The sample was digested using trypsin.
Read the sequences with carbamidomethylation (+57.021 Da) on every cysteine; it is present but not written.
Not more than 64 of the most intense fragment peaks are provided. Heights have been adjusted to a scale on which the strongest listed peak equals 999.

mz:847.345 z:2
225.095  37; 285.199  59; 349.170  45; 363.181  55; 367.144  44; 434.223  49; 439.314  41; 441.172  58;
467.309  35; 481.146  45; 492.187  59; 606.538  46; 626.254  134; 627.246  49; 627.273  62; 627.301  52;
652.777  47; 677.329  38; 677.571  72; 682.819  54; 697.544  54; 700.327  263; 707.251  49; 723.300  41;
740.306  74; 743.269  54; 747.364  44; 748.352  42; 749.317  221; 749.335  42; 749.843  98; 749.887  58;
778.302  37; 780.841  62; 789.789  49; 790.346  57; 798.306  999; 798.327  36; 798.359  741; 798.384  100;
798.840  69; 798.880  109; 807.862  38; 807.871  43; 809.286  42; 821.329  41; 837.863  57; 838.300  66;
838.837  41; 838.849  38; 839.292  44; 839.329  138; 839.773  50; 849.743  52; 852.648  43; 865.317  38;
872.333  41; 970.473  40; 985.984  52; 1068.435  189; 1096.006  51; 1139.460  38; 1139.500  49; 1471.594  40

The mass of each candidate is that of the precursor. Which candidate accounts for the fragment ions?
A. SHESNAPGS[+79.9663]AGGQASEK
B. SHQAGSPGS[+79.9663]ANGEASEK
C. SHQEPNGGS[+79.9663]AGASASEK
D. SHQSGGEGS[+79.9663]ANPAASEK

SHESNAPGS[+79.9663]AGGQASEK, choice A.

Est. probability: 98%
Marked peaks:
* 225.10 = b2
* 363.18 = y3
* 434.22 = y4
* 441.17 = b4
* 626.25 = b6
* 627.27 = y13²⁺
* 723.30 = b7
* 747.36 = y8
* 798.36 = precursor-H3PO4²⁺
* 838.84 = precursor-NH3²⁺
* 970.47 = y11-H3PO4
* 1068.44 = y11
* 1139.46 = y12